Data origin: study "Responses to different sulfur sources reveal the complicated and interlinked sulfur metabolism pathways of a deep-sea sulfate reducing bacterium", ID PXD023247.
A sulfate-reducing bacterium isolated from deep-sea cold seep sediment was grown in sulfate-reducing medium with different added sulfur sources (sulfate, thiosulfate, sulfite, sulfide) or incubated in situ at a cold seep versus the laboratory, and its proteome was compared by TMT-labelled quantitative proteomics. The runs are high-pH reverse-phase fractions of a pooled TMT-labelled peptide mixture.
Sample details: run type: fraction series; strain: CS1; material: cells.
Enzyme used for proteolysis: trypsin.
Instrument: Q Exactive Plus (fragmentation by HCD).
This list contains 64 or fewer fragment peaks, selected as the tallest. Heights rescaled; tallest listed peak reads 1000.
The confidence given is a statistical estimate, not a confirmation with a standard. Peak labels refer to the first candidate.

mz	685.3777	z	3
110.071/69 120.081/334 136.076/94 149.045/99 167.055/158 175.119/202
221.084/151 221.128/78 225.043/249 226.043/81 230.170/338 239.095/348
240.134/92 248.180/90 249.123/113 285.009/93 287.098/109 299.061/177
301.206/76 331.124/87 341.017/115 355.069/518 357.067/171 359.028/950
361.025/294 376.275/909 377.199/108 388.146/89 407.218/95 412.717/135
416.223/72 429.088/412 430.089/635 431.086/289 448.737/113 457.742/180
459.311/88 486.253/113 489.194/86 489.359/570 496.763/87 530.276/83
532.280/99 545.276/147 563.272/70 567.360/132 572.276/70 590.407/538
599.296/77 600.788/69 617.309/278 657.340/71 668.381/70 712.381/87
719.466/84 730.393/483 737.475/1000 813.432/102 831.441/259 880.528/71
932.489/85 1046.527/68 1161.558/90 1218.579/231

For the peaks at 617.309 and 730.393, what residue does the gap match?
The residue mass of leucine or isoleucine (L/I) is 113.084, which matches the gap of 113.084.

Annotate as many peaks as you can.
376.28,y(1) +K[+229.1629]
489.36,y(2) +L
590.41,y(3) +T
737.48,y(4) +F
530.28,b(3) +[+229.1629]-NDA
617.31,b(4) +S
730.39,b(5) +I
831.44,b(6) +T
932.49,b(7) +T
1046.53,b(9) +GG
1161.56,b(10) +D
1218.58,b(11) +G
719.47,y(4)-H2O
599.30,b(4)-H2O
712.38,b(5)-H2O
813.43,b(6)-H2O
287.10,GGDG internal
331.12,TGGD internal
120.08,immonium F
230.17,cleaved tag

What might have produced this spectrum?
[+229.1629]-NDASITTGGDGVFTLK[+229.1629] [0.99]

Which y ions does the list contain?
y1, y2, y3 and y4.

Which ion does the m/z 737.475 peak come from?
m/z 737.475 is y(4): the last 4 residues (FTLK), charge 1+.

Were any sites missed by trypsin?
It has none.

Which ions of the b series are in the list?
b3, b4, b5, b6, b7, b9, b10 and b11.